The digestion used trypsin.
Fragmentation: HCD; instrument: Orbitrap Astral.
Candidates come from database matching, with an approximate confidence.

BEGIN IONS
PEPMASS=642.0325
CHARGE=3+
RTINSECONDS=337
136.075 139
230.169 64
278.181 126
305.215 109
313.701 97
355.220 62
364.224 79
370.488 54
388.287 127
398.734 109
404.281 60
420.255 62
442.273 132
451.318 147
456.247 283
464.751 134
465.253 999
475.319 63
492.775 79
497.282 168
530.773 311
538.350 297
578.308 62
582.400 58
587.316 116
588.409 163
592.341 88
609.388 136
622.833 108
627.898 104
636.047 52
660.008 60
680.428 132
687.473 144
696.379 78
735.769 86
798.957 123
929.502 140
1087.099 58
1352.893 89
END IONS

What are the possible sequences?
[TMTpro]-HLATSDMLAAASK[TMTpro], 99%

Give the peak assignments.
mz,ion
465.253,b6^2
530.773,b7^2
538.350,y2
456.247,b6-18^2
451.318,y1
929.502,b6
609.388,y3
680.428,y4
442.273,b1
278.181,b2^2
587.316,b8^2
305.215,tag ion
398.734,b5-18^2
622.833,b9^2
313.701,b3^2
364.224,b4^2
578.308,b8-18^2
355.220,b4-18^2

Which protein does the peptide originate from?
Endoplasmic reticulum metallopeptidase 1 (ERMP1, Q7Z2K6), residues 381 to 393.

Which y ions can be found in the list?
y1, y2, y3 and y4.